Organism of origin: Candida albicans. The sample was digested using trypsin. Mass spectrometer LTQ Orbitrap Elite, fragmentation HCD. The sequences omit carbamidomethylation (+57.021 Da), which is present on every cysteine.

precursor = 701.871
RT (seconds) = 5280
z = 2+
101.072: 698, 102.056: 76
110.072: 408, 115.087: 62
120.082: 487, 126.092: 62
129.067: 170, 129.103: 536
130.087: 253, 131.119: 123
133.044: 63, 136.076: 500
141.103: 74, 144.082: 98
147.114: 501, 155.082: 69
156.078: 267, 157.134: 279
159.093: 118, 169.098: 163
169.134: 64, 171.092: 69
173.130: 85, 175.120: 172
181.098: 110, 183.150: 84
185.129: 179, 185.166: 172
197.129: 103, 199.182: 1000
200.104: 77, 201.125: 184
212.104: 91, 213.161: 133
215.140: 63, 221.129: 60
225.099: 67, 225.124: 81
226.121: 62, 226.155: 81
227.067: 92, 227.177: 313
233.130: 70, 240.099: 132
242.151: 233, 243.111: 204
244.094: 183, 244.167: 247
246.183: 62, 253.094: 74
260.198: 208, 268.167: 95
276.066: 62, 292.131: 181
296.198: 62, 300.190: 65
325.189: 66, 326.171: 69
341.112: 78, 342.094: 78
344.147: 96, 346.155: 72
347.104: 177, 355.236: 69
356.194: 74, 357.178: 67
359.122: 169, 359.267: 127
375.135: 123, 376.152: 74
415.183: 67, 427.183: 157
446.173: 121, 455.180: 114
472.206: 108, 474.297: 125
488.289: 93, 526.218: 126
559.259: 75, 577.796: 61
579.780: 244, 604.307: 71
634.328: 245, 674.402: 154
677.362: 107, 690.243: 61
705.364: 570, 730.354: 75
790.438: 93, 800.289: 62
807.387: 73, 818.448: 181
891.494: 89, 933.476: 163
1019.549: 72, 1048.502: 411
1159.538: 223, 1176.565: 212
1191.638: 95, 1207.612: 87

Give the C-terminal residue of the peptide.
Lysine, K.

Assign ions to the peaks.
y1 = 147.114, y2 = 260.198, y3 = 359.267, y4 = 474.297, y5 = 634.328, y6 = 705.364, y7 = 818.448, y8 = 933.476, y9 = 1048.502, y10 = 1176.565, b2 = 227.177, b3 = 355.236, y1-H2O = 129.103, y1-NH3 = 130.087, y10-NH3 = 1159.538, y10-H2O(2+) = 579.780, a2 = 199.182, internal DDI = 344.147, internal ACD = 347.104, internal LQD = 357.178, internal QDD = 359.122, internal CDV = 375.135, internal DDIA = 415.183, internal ACDV = 446.173, internal LQDD = 472.206, Imm-Q = 101.072, Imm-C(cam) = 133.044

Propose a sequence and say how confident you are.
ILQDDIACDVIK
Match probability: 0.99

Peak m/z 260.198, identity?
m/z 260.198 corresponds to y2, i.e. the last 2 residues (IK), charge 1+.

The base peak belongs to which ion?
The signal at m/z 199.182 corresponds to a2, namely the first 2 residues (IL), charge 1+, minus CO.

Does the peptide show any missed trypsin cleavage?
Missed cleavages: none.